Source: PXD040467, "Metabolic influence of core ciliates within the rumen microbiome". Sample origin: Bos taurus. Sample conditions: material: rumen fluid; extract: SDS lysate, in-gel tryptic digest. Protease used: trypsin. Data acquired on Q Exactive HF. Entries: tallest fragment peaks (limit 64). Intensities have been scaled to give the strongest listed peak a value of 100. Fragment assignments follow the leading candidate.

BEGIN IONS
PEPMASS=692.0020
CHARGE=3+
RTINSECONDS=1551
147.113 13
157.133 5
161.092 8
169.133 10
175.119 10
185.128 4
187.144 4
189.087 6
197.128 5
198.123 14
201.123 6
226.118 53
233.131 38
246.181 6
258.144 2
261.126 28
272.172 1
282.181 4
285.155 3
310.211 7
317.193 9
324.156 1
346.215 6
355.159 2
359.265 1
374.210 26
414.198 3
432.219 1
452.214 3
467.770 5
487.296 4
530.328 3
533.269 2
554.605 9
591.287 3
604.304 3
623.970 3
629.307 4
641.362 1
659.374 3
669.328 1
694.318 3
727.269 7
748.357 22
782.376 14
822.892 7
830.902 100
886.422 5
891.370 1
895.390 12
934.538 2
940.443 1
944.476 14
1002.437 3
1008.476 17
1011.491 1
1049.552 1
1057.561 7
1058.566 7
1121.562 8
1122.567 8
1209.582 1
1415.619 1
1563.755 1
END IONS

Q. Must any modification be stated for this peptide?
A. Yes, it bears carbamidomethylation on C9.

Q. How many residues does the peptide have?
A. Its length is 18 residues.

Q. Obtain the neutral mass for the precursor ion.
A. It comes to 2072.984 Da, via (m/z − 1.00728) × 3.

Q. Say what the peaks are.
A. y1 (147.113); a2 (161.092); b2 (189.087); y2 (246.181); a3 (258.144); internal NGL (285.155); internal PPE (324.156); internal PEQ (355.159); y3 (359.265); b4 (414.198); internal QPPE (452.214); y8++ (467.770); y5 (530.328); y16+++ (629.307); y6-H2O (641.362); y6 (659.374); y11++ (669.328); internal PPEQC[Carbamidomethyl]D (727.269); y13++ (782.376); y14++ (830.902); y15-NH3++ (886.422); y8 (934.538); y9 (1049.552); y10 (1209.582); b12 (1415.619); y13 (1563.755)

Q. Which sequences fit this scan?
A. TSPQPPEQC[Carbamidomethyl]DFKENGLVK (99%)